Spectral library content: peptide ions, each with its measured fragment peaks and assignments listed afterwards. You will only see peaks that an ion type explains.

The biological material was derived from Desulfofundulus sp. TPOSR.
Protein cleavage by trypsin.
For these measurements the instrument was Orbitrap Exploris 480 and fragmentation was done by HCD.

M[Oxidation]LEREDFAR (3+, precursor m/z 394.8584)
1. 102.0555 : 22.8 [imm(E)]
2. 104.0533 : 40.5 [imm(M)]
3. 120.0813 : 13.3 [imm(F)]
4. 158.0937 : 5.0 [y1-NH3]
5. 175.1197 : 29.6 [y1]
6. 197.1306 : 6.6 [b2-CH4SO]
7. 233.1331 : 16.7 [a2]
8. 246.1579 : 15.2 [y2]
9. 373.5267 : 100.0 [precursor-CH4SO+++]
10. 389.1844 : 12.2 [precursor-NH3+++]
11. 393.2256 : 34.7 [y3]
12. 397.2021 : 18.5 [y6++]
13. 452.7209 : 19.8 [y7-H2O++]
14. 461.7240 : 62.5 [y7++]
15. 508.2521 : 12.0 [y4]
16. 518.2650 : 36.8 [y8++]
17. 637.3020 : 8.4 [y5]
Assignment confidence: firm

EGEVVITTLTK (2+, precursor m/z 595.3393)
1. 102.0554 : 18.8 [a1]
2. 129.1026 : 5.9 [y1-H2O]
3. 147.1134 : 11.0 [y1]
4. 169.0611 : 14.1 [b2-H2O]
5. 171.1498 : 56.0 [internal VV-CO]
6. 187.0719 : 14.8 [b2]
7. 199.1448 : 22.4 [internal VV]
8. 201.1237 : 9.4 [internal EV-CO]
9. 229.1201 : 7.3 [internal EV]
10. 248.1617 : 13.0 [y2]
11. 286.1407 : 6.6 [internal GEV]
12. 298.1046 : 32.4 [b3-H2O]
13. 316.1156 : 28.0 [b3]
14. 361.2444 : 7.5 [y3]
15. 387.1910 : 6.7 [a4]
16. 397.1745 : 35.9 [b4-H2O]
17. 415.1833 : 9.3 [b4]
18. 462.2934 : 15.3 [y4]
19. 496.2430 : 10.6 [b5-H2O]
20. 563.3420 : 49.9 [y5]
21. 676.4269 : 100.0 [y6]
22. 775.4959 : 83.4 [y7]
23. 1060.6340 : 5.1 [y10]
Assignment confidence: firm

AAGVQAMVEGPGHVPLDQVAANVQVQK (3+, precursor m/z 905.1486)
1. 101.0714 : 21.8 [imm(Q)]
2. 115.0878 : 11.2 [a2]
3. 129.1027 : 74.7 [y1-H2O]
4. 143.0821 : 19.1 [b2]
5. 147.1142 : 13.0 [y1]
6. 200.1033 : 57.3 [b3]
7. 200.1416 : 11.9 [internal VQ-CO]
8. 228.1362 : 22.6 [internal VQ]
9. 258.1480 : 14.0 [y2-NH3]
10. 271.1780 : 72.1 [a4]
11. 275.1726 : 19.7 [y2]
12. 285.1554 : 21.3 [internal GVQ]
13. 299.1740 : 47.4 [b4]
14. 374.2394 : 14.4 [y3]
15. 427.2371 : 27.5 [b5]
16. 498.2726 : 23.1 [b6]
17. 502.2965 : 13.5 [y4]
18. 629.3123 : 19.8 [b7]
19. 705.3881 : 12.9 [y13++]
20. 715.4064 : 22.9 [y6]
21. 786.4437 : 34.2 [y7]
22. 857.4819 : 58.2 [y8]
23. 879.4365 : 20.2 [b18++]
24. 929.0032 : 47.8 [y18++]
25. 956.5513 : 13.0 [y9]
26. 993.5208 : 27.9 [y19++]
27. 1043.0568 : 32.0 [y20++]
28. 1108.5885 : 47.7 [y21++]
29. 1144.0990 : 45.8 [y22++]
30. 1199.6284 : 40.8 [y11]
31. 1409.7782 : 100.0 [y13]
Assignment confidence: firm

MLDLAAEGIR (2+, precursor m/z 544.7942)
1. 104.0533 : 28.8 [imm(M)]
2. 143.1183 : 1.7 [internal GI-CO]
3. 171.1127 : 1.3 [internal GI]
4. 175.1198 : 8.2 [y1]
5. 201.1238 : 3.4 [internal LD-CO]
6. 217.1378 : 76.9 [a2]
7. 229.1189 : 5.2 [internal LD]
8. 245.1327 : 17.7 [b2]
9. 288.2054 : 1.9 [y2]
10. 300.1554 : 4.3 [internal DLA]
11. 328.1987 : 2.1 [y3-NH3]
12. 342.2037 : 2.6 [internal LDL]
13. 345.2257 : 13.2 [y3]
14. 360.1604 : 30.9 [b3]
15. 371.1947 : 1.6 [internal DLAA]
16. 413.2405 : 1.8 [internal LDLA]
17. 445.2491 : 2.8 [a4]
18. 473.2454 : 1.7 [b4]
19. 474.2690 : 7.9 [y4]
20. 598.3332 : 1.9 [y6-H2O]
21. 616.3440 : 53.7 [y6]
22. 729.4285 : 32.2 [y7]
23. 826.4427 : 2.1 [y8-H2O]
24. 827.4373 : 2.7 [y8-NH3]
25. 844.4568 : 100.0 [y8]
26. 957.5406 : 21.0 [y9]
Assignment confidence: firm